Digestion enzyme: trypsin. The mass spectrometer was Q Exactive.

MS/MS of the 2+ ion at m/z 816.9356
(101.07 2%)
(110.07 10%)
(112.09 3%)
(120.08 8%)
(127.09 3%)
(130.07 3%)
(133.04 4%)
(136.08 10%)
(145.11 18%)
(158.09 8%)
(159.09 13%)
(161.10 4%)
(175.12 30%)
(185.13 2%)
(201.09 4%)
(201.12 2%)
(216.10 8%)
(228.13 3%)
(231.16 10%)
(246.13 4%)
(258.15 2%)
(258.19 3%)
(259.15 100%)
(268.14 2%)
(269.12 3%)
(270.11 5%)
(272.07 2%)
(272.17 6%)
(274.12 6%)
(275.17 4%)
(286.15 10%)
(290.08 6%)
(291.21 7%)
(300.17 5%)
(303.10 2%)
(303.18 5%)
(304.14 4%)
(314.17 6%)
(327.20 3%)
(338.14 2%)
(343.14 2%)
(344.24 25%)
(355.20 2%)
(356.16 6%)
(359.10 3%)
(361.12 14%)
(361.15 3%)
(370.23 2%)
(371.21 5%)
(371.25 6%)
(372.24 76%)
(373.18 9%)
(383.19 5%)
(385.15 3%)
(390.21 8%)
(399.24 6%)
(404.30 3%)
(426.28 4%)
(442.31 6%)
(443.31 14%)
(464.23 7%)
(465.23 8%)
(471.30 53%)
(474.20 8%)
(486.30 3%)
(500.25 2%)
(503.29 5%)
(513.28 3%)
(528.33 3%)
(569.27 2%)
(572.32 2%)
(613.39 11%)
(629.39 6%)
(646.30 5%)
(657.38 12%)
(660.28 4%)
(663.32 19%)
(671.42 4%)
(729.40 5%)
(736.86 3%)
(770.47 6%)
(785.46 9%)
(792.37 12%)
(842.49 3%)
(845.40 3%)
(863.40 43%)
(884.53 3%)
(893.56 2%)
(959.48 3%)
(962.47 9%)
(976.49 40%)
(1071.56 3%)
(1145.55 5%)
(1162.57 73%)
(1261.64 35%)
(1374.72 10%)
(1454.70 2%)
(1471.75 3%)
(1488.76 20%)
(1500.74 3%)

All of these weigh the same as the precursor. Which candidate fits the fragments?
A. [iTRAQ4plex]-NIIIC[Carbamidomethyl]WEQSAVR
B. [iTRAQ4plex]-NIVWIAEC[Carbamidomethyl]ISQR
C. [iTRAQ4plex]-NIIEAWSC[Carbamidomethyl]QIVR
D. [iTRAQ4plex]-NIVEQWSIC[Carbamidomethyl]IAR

Candidate B. b and y ions with a match: 5 for A, 16 for B, 5 for C and 7 for D.

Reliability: secure
Identified fragments:
  101.07 immonium Q
  112.09 immonium R-NH3
  133.04 immonium C(cam)
  145.11 cleaved tag
  158.09 y1-NH3
  159.09 immonium W
  175.12 y1
  185.13 int(IA)
  201.09 int(AE)
  201.12 int(IS)
  216.10 int(SQ)
  231.16 a1
  246.13 int(C[Carbamidomethyl]I-CO)
  259.15 b1
  272.07 int(EC[Carbamidomethyl]-H2O)
  272.17 int(WI-CO)
  274.12 int(C[Carbamidomethyl]I)
  286.15 y2-NH3
  290.08 int(EC[Carbamidomethyl])
  300.17 int(WI)
  303.18 y2
  314.17 int(IAE)
  343.14 int(C[Carbamidomethyl]IS-H2O)
  344.24 a2
  361.12 int(AEC[Carbamidomethyl])
  361.15 int(C[Carbamidomethyl]IS)
  371.21 int(WIA)
  372.24 b2
  373.18 y3-NH3
  390.21 y3
  399.24 int(IVW)
  443.31 a3
  471.30 b3
  474.20 int(IAEC[Carbamidomethyl])
  500.25 int(WIAE)
  503.29 y4
  629.39 a4
  646.30 y5-NH3
  657.38 b4
  663.32 y5
  770.47 b5
  792.37 y6
  845.40 y7-H2O
  863.40 y7
  976.49 y8
  1145.55 y9-NH3
  1162.57 y9
  1261.64 y10
  1374.72 y11